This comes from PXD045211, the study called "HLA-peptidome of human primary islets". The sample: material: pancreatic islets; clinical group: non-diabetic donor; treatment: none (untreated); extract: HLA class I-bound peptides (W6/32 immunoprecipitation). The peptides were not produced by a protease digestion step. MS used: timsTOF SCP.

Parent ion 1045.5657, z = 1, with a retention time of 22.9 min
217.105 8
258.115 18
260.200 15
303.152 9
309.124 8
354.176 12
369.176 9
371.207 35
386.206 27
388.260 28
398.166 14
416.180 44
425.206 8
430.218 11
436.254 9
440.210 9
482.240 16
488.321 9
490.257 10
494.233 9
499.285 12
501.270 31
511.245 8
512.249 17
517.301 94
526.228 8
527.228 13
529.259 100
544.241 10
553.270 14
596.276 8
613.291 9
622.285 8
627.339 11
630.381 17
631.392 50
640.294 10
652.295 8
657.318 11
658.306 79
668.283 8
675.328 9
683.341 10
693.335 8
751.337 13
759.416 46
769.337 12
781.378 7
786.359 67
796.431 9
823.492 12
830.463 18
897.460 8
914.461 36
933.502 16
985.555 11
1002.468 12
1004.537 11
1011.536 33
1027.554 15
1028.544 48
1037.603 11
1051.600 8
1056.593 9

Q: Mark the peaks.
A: 529.259 -> b5, 517.301 -> y4, 658.306 -> b6, 786.359 -> b7, 1028.544 -> precursor-NH3, 759.416 -> y6, 416.180 -> b4, 914.461 -> b8, 501.270 -> a5, 388.260 -> y3, 386.206 -> internal EQK, 830.463 -> y7, 512.249 -> b5-NH3, 630.381 -> y5, 260.200 -> y2, 1027.554 -> precursor-H2O, 398.166 -> b4-H2O, 499.285 -> y4-H2O, 769.337 -> b7-NH3, 640.294 -> b6-H2O, 511.245 -> b5-H2O

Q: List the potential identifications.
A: SQAEIEQKI [0.99]

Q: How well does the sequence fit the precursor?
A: Expected m/z 1045.5524; deviation +12.7 ppm.

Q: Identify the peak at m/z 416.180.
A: Peak m/z 416.180 -> b4: the first 4 residues (SQAE), charge 1+.

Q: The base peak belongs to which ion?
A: The peak at m/z 529.259 is the ion b5, which here means the first 5 residues (SQAEI), charge 1+.

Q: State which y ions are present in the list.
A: y2, y3, y4, y5, y6 and y7.